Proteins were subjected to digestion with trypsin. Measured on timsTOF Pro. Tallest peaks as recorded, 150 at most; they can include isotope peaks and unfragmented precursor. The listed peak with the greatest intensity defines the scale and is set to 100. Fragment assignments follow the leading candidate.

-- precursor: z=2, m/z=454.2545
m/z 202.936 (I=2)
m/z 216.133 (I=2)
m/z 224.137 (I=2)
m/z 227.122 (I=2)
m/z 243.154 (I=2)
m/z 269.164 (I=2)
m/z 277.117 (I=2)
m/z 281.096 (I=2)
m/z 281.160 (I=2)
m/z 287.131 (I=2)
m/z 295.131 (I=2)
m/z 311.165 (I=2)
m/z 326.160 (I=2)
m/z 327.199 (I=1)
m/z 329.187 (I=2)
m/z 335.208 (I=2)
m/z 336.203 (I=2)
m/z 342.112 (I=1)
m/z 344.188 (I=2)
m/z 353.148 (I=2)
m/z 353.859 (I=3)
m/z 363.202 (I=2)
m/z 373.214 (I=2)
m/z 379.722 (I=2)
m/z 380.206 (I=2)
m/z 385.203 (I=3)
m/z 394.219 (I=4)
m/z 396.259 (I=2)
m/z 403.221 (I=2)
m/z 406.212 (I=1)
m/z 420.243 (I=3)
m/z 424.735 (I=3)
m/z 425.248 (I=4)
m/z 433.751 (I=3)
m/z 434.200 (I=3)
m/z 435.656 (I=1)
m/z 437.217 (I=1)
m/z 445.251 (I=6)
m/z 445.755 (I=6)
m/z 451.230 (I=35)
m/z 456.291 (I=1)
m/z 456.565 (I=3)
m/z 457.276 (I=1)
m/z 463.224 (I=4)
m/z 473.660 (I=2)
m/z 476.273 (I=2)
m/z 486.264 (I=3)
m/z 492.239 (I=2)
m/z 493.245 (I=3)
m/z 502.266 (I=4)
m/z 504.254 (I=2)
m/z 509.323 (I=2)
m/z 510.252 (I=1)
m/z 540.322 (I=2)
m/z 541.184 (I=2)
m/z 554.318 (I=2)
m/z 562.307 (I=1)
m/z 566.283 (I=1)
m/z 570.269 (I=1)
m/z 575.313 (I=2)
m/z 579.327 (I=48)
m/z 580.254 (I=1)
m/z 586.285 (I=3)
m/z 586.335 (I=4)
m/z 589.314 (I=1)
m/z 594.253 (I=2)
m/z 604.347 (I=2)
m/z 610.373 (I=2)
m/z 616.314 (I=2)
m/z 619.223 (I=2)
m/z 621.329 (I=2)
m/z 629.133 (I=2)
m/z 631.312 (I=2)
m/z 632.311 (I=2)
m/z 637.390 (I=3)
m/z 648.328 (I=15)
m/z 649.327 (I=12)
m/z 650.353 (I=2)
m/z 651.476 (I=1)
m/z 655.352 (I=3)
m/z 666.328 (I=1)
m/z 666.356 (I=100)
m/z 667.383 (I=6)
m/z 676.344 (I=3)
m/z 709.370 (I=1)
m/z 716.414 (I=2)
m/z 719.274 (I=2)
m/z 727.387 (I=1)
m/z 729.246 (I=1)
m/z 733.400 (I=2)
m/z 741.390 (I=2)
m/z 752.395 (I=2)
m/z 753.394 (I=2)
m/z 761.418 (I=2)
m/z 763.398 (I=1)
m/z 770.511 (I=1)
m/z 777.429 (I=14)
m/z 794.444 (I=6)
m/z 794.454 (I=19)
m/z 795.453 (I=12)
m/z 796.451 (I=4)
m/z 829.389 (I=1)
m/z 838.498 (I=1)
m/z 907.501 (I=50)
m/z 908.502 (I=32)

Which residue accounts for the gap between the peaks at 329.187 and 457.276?
Taking the difference yields 128.089, in agreement with lysine (K), residue mass 128.095.

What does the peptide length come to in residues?
It contains 7 residues.

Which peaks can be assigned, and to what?
y3+ at 451.230, y4+ at 579.327, y5+ at 666.356, y6+ at 794.454, b3+ at 329.187, b4+ at 457.276, b5+ at 604.347, b6+ at 733.400, y2-NH3+ at 287.131, y3-NH3+ at 434.200, y4-NH3+ at 562.307, y4-H2O++ at 281.160, y6-NH3+ at 777.429, b2-H2O+ at 224.137, b3-H2O+ at 311.165, b5-H2O+ at 586.335, p-H2O++ at 445.251, p+ at 907.501, internal KS at 216.133, internal FE at 277.117, internal SKF at 363.202, p-H2O++ iso1 at 445.755, y6+ iso1 at 795.453, y6+ iso2 at 796.451, p+ iso1 at 908.502

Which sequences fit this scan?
{"[+42.0106]-AKSKFER": "99%"}

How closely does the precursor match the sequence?
Using the theoretical m/z of 454.2534, one obtains an error of +2.3 ppm.

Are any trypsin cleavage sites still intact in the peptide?
The enzyme failed to cut after K2 and K4, giving a count of 2.